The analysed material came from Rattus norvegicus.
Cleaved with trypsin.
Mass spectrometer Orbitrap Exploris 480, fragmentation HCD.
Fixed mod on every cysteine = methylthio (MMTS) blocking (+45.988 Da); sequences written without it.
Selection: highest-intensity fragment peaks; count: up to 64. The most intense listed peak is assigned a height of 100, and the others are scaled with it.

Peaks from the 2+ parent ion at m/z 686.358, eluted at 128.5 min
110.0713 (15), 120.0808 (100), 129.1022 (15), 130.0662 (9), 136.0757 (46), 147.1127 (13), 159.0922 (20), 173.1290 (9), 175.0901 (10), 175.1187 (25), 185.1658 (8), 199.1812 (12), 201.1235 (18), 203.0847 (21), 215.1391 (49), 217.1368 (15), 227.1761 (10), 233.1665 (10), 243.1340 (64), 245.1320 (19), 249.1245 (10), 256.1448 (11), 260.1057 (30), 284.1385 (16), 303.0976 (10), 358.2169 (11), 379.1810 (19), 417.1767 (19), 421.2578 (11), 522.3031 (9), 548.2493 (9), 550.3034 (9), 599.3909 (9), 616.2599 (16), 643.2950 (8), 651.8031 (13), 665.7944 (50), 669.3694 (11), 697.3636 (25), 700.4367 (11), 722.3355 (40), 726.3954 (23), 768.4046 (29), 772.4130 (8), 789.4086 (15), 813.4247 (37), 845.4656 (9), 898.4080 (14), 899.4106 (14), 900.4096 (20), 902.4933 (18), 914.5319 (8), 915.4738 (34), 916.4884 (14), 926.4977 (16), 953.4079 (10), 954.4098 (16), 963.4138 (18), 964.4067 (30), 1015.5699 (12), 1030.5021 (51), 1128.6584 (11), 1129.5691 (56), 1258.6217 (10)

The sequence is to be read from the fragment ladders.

For precursor m/z 686.358 and charge 2+: neutral mass 1370.701 Da.

Reading from the C-terminal end, the y series starts at water plus a proton (19.018):
y1 175.1187: +156.1009 = R
y3 421.2578: +246.1391 = a mass that would fit F + V
y4 550.3034: +129.0456 = E
y5 697.3636: +147.0602 = F
y6 768.4046: +71.0410 = A
y7 915.4738: +147.0692 = F
y8 1030.5021: +115.0283 = D
y9 1129.5691: +99.0670 = V
y10 1258.6217: +129.0526 = E
Spacing between the final y ion and MH+: 113.09 = L/I

Putting the steps together: LEVDFAFE<246.1391>R. This is not a full sequence. Leu and Ile weigh the same, so both are written L.

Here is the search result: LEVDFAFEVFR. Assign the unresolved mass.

- VF: calculated 246.137, observed 246.1391
Its calculated mass is 1370.687 Da, and the precursor gives 1370.701.

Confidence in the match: 90%
Identified fragments: 120.0808 = immonium F, 175.1187 = y1, 215.1391 = a2, 243.1340 = b2, 421.2578 = y3, 550.3034 = y4, 697.3636 = y5, 768.4046 = y6, 915.4738 = y7, 1030.5021 = y8, 1129.5691 = y9, 1258.6217 = y10